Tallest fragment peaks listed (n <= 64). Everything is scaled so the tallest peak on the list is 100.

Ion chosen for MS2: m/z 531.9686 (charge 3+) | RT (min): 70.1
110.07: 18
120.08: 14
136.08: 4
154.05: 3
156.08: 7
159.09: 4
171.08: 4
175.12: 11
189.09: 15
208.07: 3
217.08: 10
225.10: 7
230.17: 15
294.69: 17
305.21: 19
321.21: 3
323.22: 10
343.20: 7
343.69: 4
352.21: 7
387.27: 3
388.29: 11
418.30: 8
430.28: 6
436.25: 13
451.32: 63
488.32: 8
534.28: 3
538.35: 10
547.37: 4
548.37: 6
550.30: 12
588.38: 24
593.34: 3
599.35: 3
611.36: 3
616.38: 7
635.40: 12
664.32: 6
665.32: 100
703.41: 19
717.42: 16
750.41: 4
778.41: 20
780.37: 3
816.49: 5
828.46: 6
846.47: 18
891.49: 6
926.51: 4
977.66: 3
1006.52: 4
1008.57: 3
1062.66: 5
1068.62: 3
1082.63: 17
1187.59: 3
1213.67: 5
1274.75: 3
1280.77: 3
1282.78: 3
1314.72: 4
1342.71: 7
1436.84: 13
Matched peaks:
| m/z | ion |
|---|---|
| 451.32 | y1 +K[TMTpro] |
| 588.38 | y2 +H |
| 294.69 | y2(2+) |
| 703.41 | y3 +N[Deamidated] |
| 352.21 | y3(2+) |
| 816.49 | y4 +L |
| 436.25 | b1 +[TMTpro]-M |
| 550.30 | b2 +N |
| 665.32 | b3 +D |
| 778.41 | b4 +I |
| 891.49 | b5 +L |
| 1006.52 | b6 +N[Deamidated] |
| 343.69 | y3-NH3(2+) |
| 750.41 | a4 |
| 110.07 | immonium H |
| 305.21 | whole tag |
Peptide: [TMTpro]-MNDILN[Deamidated]HK[TMTpro]
ID confidence: near certain
Could also be: none
PTMs: a TMTpro tag on the N-terminus, deamidation on N6 and a TMTpro tag on K8
Calculated monoisotopic mass: 1592.8842 Da
Intensity explained: 50%
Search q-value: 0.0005
Protein: Bleomycin hydrolase (Blmh, Q8R016)
Observed mass: 1592.884 Da
Stretches of unproven order: none

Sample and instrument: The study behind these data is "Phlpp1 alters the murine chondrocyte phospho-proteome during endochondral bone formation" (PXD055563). Sample origin: Mus musculus. The sample: material: chondrocytes; extract: total protein (unenriched); fraction: 05. The digestion used trypsin. Instrument = Orbitrap Fusion Lumos.